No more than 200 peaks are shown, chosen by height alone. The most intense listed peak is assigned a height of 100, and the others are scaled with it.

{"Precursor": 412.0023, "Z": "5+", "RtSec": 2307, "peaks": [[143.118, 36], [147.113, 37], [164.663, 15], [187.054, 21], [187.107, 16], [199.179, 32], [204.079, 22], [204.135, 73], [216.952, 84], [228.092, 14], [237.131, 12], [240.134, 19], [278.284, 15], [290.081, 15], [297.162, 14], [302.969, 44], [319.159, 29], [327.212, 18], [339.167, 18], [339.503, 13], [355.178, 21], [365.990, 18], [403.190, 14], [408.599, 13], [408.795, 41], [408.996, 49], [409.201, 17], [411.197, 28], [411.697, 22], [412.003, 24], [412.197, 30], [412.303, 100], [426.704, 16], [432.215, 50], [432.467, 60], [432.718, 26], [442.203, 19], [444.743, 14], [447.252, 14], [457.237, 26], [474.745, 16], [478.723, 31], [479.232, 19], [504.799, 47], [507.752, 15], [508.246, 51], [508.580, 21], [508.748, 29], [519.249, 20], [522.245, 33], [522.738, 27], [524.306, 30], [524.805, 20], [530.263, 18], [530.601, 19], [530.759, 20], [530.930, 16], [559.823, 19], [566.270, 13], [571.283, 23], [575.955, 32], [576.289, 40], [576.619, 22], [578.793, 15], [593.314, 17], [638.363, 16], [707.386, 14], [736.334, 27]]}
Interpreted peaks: 147.113 [y1 +K], 204.135 [y2 +G], 319.159 [y3 +D], 447.252 [y4 +K], 576.289 [y5 +E], 736.334 [y6 +C[Carbamidomethyl]], 442.203 [y7^2 +F], 530.263 [y13^3], 575.955 [y14^3 +H], 530.759 [b9^2], 187.107 [y2-NH3], 522.245 [b9-NH3^2], 578.793 [b10-NH3^2], 204.079 [a2], 408.599 [precursor-NH3^5], 412.003 [precursor^5], 530.601 [y13^3 isotope]
Sequence: C[Carbamidomethyl]AVHGERLHLFC[Carbamidomethyl]EKDGK
Confidence in the match: 99%
Close rivals: -
Modifications: carbamidomethylation on C1 and carbamidomethylation on C12
Formula: C87H138N28O26S2
Calculated monoisotopic mass: 2054.9778 Da
Error: -1.3 ppm
Backbone bonds with an ion: 10 of 16
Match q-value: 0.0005
Taxon: Homo sapiens
Measured neutral mass: 2054.975 Da

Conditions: The sample material stems from Homo sapiens. The proteins were cleaved with trypsin. Acquired on Q Exactive HF with HCD.